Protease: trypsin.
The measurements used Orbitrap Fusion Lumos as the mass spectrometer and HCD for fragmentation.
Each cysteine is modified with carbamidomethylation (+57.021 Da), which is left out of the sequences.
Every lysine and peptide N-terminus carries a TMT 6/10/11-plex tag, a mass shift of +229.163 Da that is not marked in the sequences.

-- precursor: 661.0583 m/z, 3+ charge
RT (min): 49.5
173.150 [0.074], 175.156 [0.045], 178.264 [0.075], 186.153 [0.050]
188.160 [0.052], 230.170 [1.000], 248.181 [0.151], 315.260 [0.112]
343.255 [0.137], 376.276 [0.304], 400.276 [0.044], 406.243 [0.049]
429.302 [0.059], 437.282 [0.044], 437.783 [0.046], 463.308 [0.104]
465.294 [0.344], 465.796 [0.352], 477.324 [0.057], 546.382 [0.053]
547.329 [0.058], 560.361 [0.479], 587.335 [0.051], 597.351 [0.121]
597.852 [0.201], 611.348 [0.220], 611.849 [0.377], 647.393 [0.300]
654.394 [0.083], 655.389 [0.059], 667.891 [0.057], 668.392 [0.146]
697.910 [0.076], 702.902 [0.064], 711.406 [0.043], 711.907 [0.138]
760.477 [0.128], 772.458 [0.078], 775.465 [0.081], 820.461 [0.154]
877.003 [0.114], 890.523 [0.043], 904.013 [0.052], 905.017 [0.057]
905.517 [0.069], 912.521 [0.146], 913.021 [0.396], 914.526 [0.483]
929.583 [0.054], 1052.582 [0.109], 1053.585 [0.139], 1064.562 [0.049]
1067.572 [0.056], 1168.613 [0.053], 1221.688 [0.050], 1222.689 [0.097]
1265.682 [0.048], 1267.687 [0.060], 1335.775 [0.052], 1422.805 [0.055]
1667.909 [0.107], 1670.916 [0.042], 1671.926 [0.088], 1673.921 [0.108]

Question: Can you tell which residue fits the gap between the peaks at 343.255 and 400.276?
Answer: Here the gap is 57.021, a match for glycine (G) with its residue mass of 57.021.

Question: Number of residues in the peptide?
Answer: The peptide has 12 residues.

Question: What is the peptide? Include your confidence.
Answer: LGGKDYELSPSK
Conf.: 99%
Next best: n/a

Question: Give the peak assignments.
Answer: 230.170 = intact tag, 315.260 = a1, 343.255 = b1, 376.276 = y1, 400.276 = b2, 429.302 = a3, 463.308 = y2, 465.294 = b5²⁺, 465.796 = b5²⁺ M+1, 560.361 = y3, 587.335 = internal GGKD, 611.348 = b7²⁺, 647.393 = y4, 655.389 = prec-NH3³⁺, 667.891 = b8²⁺, 711.406 = b9²⁺, 760.477 = y5, 929.583 = b5, 1052.582 = y7, 1053.585 = y7 M+1, 1221.688 = b7